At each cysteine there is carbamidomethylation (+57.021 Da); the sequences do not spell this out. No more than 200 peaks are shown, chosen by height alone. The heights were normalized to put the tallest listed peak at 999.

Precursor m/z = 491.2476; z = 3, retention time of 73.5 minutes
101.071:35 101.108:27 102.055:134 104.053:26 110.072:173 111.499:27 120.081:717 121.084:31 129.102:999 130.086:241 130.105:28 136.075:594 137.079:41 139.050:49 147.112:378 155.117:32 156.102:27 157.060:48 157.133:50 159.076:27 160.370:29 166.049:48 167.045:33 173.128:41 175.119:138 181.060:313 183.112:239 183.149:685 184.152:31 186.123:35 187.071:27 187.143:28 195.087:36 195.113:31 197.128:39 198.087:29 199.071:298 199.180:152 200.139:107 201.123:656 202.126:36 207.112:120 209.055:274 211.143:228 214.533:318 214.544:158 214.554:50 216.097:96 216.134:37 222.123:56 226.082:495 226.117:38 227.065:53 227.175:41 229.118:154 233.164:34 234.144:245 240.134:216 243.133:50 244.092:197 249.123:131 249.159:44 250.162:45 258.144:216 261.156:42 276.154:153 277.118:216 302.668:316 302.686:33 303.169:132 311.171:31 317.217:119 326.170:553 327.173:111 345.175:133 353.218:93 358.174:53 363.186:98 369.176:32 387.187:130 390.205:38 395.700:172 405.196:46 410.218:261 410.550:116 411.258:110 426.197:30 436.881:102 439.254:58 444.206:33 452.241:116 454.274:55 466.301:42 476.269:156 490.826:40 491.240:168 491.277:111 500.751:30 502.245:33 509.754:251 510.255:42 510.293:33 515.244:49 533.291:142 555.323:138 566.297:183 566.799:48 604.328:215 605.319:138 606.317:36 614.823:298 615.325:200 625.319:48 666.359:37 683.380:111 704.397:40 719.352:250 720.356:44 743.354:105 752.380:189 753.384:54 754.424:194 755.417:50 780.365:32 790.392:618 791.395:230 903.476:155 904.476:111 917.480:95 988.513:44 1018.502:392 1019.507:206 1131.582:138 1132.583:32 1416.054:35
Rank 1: ENPLDIADAKEEK, near certain, 99%
Formula: C62H102N16O25 | Calculated mass: 1470.7202 Da | Intensity explained: 46% | Bonds covered: 11 of 12 | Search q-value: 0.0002 | Observed mass: 1470.721 Da | Order not fixed by the main ion series: E1-N2
Peaks accounted for:
ion	m/z
y1	147.11
y2	276.15
y3	405.20
y4	533.29
y5	604.33
y5^2+	302.67
y6	719.35
y7	790.39
y7^2+	395.70
y8	903.48
y8^2+	452.24
y9	1018.50
y9^2+	509.75
y10	1131.58
y10^2+	566.30
y11^2+	614.82
y11^3+	410.22
b2	244.09
y1-H2O	129.10
y1-NH3	130.09
y2-H2O	258.14
y3-H2O	387.19
y9-H2O^2+	500.75
b2-H2O	226.08
b2-NH3	227.07
a1	102.06
a2	216.10
internal-PLD	326.17
internal-PLDI	439.25
internal-DAKE	444.21
internal-PLDIA	510.29
internal-PLDIAD	625.32
imm(K)	101.11
y1-H2O 13C	130.11
y5^2+ 13C	303.17
internal-PLD 13C	327.17
y11^3+ 13C	410.55
y9^2+ 13C	510.26
y10^2+ 13C	566.80
y11^2+ 13C	615.33
y6 13C	720.36
y7 13C	791.40
y8 13C	904.48
y9 13C	1019.51
y10 13C	1132.58

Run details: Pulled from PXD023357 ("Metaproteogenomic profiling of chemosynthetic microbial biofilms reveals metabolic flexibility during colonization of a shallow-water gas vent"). Proteins extracted in Laemmli buffer with DTT, sonication, 95 °C, then urea; SDS-PAGE in-gel tryptic digest; label-free nanoLC-MS/MS on C18 with Q Exactive HF, data-dependent top-20 HCD; X!Tandem search against metagenomes. The sample: organism: microbial mat metagenome (Epsilon- and Gammaproteobacteria); material: filamentous microbial biofilm; setting: shallow-water marine gas vent, about 3 m depth; extract: total protein, Laemmli buffer and urea, in-gel trypsin digest; method: label-free nanoLC-MS/MS, C18, Q Exactive HF, data-dependent acquisition. The digest was prepared with trypsin.